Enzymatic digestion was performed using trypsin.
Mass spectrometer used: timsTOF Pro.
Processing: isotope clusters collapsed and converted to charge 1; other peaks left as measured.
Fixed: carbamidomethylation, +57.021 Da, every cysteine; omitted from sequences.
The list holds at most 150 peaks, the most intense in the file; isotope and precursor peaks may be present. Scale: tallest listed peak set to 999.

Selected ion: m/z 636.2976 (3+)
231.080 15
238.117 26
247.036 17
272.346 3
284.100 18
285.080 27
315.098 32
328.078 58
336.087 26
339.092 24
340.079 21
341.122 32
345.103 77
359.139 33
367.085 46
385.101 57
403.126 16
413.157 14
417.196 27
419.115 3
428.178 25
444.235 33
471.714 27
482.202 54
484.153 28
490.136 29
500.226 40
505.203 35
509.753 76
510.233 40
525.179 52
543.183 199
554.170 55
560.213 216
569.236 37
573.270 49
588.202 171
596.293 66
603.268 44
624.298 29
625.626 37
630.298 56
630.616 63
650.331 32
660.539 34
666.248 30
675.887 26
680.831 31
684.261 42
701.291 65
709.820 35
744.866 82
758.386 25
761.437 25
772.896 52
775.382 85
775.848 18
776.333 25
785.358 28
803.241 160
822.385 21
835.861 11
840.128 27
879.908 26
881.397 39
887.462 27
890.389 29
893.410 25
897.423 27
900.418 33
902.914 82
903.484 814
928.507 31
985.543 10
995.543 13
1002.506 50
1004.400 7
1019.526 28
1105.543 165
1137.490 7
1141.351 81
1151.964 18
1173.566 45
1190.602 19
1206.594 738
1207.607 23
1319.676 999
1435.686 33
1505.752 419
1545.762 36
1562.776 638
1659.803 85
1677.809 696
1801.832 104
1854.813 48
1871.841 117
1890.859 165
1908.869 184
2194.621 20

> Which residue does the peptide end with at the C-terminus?
Lysine, written K.

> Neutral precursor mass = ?
Evaluating 3 × (m/z − 1.00728) gives 1905.871 Da.

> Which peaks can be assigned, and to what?
328.078 -> b3-NH3 | 345.103 -> b3 | 359.139 -> int. DGW | 385.101 -> b4-NH3 | 417.196 -> int. LTSD | 505.203 -> y4-NH3 | 560.213 -> a5 | 588.202 -> b5 | 630.298 -> p-H2O(3+) | 630.616 -> p-NH3(3+) | 650.331 -> y5 | 684.261 -> b6-NH3 | 701.291 -> b6 | 744.866 -> y12-NH3(2+) | 903.484 -> y7 | 1004.400 -> b9 | 1105.543 -> y9 | 1206.594 -> y10 | 1207.607 -> y10 isotope | 1319.676 -> y11 | 1505.752 -> y12 | 1545.762 -> y13-NH3 | 1562.776 -> y13 | 1659.803 -> y14-H2O | 1677.809 -> y14

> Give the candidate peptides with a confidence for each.
DNDGWLTSDPRKQCSK - 99%

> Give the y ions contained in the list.
y5, y7, y9, y10, y11, y12, y13 and y14.